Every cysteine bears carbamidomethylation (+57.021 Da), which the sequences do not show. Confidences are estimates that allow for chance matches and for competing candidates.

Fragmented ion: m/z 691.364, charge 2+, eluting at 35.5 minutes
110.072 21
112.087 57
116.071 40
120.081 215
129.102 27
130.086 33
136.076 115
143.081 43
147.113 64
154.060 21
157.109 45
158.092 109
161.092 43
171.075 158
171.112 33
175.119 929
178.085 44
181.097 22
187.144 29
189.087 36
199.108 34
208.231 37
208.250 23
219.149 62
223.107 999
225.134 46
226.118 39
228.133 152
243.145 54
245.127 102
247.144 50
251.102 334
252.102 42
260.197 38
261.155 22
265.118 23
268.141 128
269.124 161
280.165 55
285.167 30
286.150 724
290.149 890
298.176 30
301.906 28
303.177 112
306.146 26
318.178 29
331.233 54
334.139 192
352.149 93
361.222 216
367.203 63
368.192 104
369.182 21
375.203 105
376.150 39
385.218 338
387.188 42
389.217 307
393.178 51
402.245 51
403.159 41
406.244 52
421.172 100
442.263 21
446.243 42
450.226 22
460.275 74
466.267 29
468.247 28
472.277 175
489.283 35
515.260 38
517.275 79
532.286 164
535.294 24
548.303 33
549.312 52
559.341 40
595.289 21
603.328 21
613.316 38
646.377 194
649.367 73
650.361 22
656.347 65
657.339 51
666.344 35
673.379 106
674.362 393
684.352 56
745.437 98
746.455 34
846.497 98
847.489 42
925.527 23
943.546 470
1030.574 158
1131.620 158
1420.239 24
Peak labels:
* 129.102 = y1-H2O
* 130.086 = y1-NH3
* 136.076 = immonium Y
* 147.113 = y1
* 223.107 = a2
* 251.102 = b2
* 260.197 = y2
* 280.165 = internal-PTV-H2O
* 298.176 = internal-PTV
* 331.233 = y3
* 334.139 = b3-H2O
* 352.149 = b3
* 387.188 = internal-TSPT
* 421.172 = b4-H2O
* 442.263 = y4-H2O
* 460.275 = y4
* 472.277 = y9++
* 559.341 = y5
* 613.316 = internal-PTVSVE
* 646.377 = y6
* 745.437 = y7
* 846.497 = y8
* 925.527 = y9-H2O
* 943.546 = y9
* 1030.574 = y10
* 1131.620 = y11
ID: SYTSPTVSVEALK (prob. 99%)
PTMs: none; Monoisotopic mass: 1380.7137 Da; Explained intensity: 33%; Bonds covered: 11 of 12; Measured neutral mass: 1380.713 Da; Peptide ends: one end was not made by the enzyme; Order not fixed by the main ion series: S1-Y2

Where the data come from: The digestion used trypsin. Tandem mass spectra were obtained on Q Exactive by means of HCD fragmentation.